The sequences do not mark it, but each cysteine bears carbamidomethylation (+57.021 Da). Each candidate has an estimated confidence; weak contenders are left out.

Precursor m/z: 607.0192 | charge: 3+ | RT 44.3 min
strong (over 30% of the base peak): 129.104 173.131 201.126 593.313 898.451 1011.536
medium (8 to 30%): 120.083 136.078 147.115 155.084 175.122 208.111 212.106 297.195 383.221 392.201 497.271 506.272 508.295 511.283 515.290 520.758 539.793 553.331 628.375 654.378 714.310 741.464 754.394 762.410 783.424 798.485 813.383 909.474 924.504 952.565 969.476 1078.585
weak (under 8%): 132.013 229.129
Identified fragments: 129.10 = y1-H2O, 147.12 = y1, 201.13 = y2-NH3, 212.11 = GPG internal, 511.28 = y10^2+, 515.29 = b5, 539.79 = y11^2+, 553.33 = b12-NH3^2+, 628.38 = b6, 741.46 = b7, 754.39 = y7, 798.49 = b8, 924.50 = y9, 952.57 = b10, 1078.59 = y11
Hits:
- KADTVLIGPGLGLDNHAK | very likely
Mods: none | Elemental formula: C80H135N23O25 | Intensity explained: 37% | Bonds covered: 8 of 17 | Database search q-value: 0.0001 | Source protein: ADP-dependent (S)-NAD(P)H-hydrate dehydratase (nnrD, A0A1D2K4H4) | Observed mass: 1818.036 Da | Residues the ladder does not order: K1-V5, G12-A17

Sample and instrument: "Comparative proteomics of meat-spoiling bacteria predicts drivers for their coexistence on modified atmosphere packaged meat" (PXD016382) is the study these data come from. The sample: material: bacterial cells; medium: meat simulation medium; time: exponential growth phase. The sample was digested using trypsin. Run on Q Exactive HF-X, fragmented with HCD.